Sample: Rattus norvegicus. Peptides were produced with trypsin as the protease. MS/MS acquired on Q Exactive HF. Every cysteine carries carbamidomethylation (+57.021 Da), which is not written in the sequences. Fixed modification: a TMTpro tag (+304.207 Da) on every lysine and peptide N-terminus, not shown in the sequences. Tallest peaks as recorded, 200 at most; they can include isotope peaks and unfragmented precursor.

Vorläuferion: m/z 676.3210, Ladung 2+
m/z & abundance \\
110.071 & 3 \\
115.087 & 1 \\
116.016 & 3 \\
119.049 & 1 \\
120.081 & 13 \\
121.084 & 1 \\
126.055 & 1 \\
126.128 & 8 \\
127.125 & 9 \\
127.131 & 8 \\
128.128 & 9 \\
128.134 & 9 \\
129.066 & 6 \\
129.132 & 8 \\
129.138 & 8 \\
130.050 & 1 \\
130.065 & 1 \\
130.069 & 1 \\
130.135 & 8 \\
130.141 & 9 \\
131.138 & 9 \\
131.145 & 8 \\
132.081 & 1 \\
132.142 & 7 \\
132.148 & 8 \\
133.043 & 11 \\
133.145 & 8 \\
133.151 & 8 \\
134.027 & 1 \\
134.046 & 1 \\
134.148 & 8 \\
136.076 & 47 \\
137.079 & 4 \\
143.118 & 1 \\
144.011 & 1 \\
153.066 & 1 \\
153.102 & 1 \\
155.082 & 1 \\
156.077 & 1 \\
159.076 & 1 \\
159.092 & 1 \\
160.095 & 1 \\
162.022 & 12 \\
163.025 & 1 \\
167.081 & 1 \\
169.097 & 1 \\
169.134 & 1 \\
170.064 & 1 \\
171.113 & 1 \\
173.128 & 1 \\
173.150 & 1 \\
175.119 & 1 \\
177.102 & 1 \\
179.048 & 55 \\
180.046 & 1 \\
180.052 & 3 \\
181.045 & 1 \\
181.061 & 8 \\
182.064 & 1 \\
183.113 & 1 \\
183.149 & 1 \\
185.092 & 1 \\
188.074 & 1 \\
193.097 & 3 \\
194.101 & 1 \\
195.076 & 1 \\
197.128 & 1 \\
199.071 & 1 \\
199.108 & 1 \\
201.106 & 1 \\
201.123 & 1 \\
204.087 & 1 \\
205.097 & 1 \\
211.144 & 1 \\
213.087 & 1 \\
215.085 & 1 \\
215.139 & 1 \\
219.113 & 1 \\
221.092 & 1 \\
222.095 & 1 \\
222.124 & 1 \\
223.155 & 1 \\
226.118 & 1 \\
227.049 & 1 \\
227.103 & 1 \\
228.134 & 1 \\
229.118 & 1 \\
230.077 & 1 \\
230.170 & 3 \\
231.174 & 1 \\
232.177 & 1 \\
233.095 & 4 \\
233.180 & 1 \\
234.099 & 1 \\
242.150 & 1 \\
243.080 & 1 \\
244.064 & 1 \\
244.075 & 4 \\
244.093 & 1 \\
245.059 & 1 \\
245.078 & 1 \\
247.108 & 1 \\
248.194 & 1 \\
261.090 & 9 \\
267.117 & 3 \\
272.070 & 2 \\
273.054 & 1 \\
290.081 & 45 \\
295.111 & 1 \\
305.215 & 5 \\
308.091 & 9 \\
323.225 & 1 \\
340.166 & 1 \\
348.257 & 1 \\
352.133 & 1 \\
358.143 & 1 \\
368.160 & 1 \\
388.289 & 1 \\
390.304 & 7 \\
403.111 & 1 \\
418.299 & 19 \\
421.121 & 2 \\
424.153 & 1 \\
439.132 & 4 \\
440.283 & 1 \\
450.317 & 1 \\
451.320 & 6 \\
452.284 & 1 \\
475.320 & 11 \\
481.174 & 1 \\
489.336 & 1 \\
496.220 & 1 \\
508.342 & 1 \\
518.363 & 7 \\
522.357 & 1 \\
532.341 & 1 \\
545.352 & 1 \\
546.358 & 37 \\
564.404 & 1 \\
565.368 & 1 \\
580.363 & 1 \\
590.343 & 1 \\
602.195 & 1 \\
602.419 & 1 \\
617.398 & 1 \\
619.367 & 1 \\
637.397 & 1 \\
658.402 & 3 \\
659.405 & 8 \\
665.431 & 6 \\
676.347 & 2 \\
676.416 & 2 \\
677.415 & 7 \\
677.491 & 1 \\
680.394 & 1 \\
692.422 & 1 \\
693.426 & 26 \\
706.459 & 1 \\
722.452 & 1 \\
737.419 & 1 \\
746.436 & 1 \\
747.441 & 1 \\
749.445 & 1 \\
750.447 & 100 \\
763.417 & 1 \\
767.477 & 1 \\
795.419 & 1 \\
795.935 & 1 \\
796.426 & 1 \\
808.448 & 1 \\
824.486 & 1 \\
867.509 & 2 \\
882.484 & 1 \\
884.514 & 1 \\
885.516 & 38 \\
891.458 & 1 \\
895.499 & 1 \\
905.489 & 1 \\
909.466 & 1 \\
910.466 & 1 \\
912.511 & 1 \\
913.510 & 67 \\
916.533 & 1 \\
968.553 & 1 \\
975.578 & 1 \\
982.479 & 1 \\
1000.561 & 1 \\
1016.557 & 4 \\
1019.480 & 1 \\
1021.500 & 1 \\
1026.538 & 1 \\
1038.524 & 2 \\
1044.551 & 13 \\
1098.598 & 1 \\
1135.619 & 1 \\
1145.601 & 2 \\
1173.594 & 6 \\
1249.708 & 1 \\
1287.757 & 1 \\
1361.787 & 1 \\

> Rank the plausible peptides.
IGAFGYMEC
Confidence in the match: firm
Alternatives: nothing close

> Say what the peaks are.
120.081  imm. F
121.084  imm. F M+1
126.128  tag reporter
127.125  tag reporter
127.131  tag reporter
128.128  tag reporter
128.134  tag reporter
129.066  int(GA)
129.132  tag reporter
129.138  tag reporter
130.135  tag reporter
130.141  tag reporter
131.138  tag reporter
131.145  tag reporter
132.142  tag reporter
132.148  tag reporter
133.043  imm. C(cam)
133.145  tag reporter
133.151  tag reporter
134.148  tag reporter
136.076  imm. Y
137.079  imm. Y M+1
177.102  int(FG-CO)
179.048  y1
180.052  y1 M+1
193.097  int(GY-CO)
194.101  int(GY-CO) M+1
205.097  int(FG)
219.113  int(AF)
221.092  int(GY)
222.095  int(GY) M+1
233.095  int(ME-CO)
234.099  int(ME-CO) M+1
243.080  int(ME-H2O)
261.090  int(ME)
267.117  int(YM-CO)
290.081  y2-H2O
295.111  int(YM)
305.215  cleaved tag
308.091  y2
352.133  int(GYM)
368.160  int(FGY)
390.304  a1
418.299  b1
421.121  y3-H2O
424.153  int(YME)
439.132  y3
475.320  b2
481.174  int(GYME)
518.363  a3
546.358  b3
602.195  y4
665.431  a4
693.426  b4
722.452  a5
750.447  b5
885.516  a6
895.499  b6-H2O
913.510  b6
1016.557  a7
1026.538  b7-H2O
1044.551  b7
1145.601  a8
1173.594  b8

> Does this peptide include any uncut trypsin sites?
Zero missed sites.

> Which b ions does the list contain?
b1, b2, b3, b4, b5, b6, b7 and b8.

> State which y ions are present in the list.
y1, y2, y3 and y4.

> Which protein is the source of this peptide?
Transforming protein RhoA (Rhoa, P61589), residues 151 to 159.